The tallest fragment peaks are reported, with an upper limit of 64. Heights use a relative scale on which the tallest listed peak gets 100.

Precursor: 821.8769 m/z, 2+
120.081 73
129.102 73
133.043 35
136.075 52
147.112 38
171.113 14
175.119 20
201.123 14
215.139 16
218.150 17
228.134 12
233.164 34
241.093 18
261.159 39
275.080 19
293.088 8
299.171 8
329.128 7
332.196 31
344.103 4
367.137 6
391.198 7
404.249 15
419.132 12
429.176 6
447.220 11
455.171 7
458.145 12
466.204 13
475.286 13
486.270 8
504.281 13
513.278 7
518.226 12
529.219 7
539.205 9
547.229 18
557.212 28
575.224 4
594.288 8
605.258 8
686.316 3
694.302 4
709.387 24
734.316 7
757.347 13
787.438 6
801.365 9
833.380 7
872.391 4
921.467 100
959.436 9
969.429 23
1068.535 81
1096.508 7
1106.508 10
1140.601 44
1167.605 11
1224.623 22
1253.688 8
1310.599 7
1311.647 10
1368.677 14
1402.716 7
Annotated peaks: y9 (921.467) | y10 (1068.535) | y1-H2O (129.102) | immonium F (120.081) | y1 (147.112) | immonium C(cam) (133.043) | b7-H2O (557.212) | y7 (709.387) | y12 (1224.623) | b3 (275.080) | a7 (547.229) | y2 (218.150) | y4 (404.249) | y2-NH3 (201.123) | y14 (1368.677) | int(VA) (171.113) | y5 (475.286) | int(PDSFA) (518.226) | b5 (419.132) | b6-H2O (458.145) | y11 (1167.605) | y13 (1311.647) | int(PDSFAS) (605.258) | int(SGVF) (391.198) | b7 (575.224)
Top hit: GGC(+57.02)GSGVFPDSFASVAK (almost certain, 99%)
PTMs: carbamidomethylation on C3; Elemental formula: C71H107N19O24S; Monoisotopic mass: 1641.7457 Da; Precursor error: -3.9 ppm; Matched intensity: 57%; Cleavages seen: 11 of 16; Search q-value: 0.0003; Order not shown by the fragments: G1-C3, P9-D10, S11-F12, S14-V15
Further peaks fit a co-eluting peptide: FDEFFSAGC(+57.02)APGSPR (2+), giving y1 (175.119) | y5 (513.278) | y8 (801.365) | y10 (959.436) | y11 (1106.508)

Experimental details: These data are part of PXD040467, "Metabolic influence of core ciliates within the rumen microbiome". Species of origin: Bos taurus. Sample conditions: material: rumen fluid; extract: SDS lysate, in-gel tryptic digest. Protease used: trypsin. Instrument of acquisition: Q Exactive HF.